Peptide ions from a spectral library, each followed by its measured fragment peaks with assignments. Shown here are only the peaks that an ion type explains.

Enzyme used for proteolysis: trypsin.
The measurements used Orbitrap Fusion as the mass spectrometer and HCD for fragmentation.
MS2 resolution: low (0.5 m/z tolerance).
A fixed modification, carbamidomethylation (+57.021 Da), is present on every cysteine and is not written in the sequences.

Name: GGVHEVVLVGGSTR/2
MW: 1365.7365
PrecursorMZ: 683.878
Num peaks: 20
175.06 18 y1
186.12 16 a3
333.08 12 b4-H2O
351.12 23 b4
402.16 14 y4-H2O
477.25 22 y5
480.18 42 b5
576.27 25 y6
577.25 100 y11^2
579.23 23 b6
675.31 38 prec-H2O^2
678.33 26 b7
689.34 34 y7
788.38 44 y8
789.39 16 y8 M+1
887.46 36 y9
888.45 21 y9 M+1
890.37 16 b9
1016.51 53 y10
1153.57 17 y11
Confidence in the match: 99%